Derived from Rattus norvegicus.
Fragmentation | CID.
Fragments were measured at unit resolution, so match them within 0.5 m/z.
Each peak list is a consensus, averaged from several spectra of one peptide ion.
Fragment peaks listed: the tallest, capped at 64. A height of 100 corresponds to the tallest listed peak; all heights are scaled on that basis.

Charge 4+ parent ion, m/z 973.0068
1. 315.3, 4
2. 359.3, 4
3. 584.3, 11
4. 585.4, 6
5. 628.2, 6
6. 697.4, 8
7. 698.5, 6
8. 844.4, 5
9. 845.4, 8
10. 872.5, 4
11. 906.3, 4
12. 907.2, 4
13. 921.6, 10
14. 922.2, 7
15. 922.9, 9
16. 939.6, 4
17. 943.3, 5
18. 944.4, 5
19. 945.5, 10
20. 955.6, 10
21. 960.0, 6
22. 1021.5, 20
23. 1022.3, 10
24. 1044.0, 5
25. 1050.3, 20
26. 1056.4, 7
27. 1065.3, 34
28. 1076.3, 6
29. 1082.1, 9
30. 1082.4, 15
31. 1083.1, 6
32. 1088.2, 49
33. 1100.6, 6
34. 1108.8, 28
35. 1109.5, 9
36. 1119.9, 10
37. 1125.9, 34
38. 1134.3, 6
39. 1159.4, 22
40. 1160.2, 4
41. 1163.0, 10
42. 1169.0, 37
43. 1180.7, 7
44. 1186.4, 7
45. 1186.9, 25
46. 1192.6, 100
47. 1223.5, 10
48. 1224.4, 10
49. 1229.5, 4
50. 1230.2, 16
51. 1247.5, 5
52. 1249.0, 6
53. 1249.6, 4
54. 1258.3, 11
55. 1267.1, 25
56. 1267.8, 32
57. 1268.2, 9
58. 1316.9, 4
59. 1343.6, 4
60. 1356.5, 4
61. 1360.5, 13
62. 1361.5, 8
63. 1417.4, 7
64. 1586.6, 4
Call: NSIAELNSNINSVSETSSVTFQYLTLLKDMWKKK (prob. 0.99)
PTMs: none; Monoisotopic mass: 3887.9979 Da; Matched intensity: 58%; Bonds covered: 16 of 33; Protein match: Fibrinogen beta chain (Fgb, P14480); Residues: 113-146; Residues whose order the peaks leave open: N1-S2, S8-N9, S18-T20, F21-K34
Fragment matches:
- b3, 315.3
- b6, 628.2
- y21(3+), 845.4
- y14(2+), 921.6
- b9, 943.3
- y7-18 or y24(3+), 945.5
- y27(3+), 1050.3
- y17(2+), 1065.3
- y28-18(3+), 1082.1
- y28(3+), 1088.2
- y18(2+), 1108.8
- y29(3+), 1125.9
- y19(2+), 1159.4
- y30(3+), 1169.0
- y31(3+), 1192.6
- y20(2+), 1223.5
- y32(3+), 1230.2
- y21-18(2+), 1258.3
- y21(2+), 1267.1
- y22(2+), 1316.9
- b13, 1356.5
- y23(2+), 1360.5
- y24(2+), 1417.4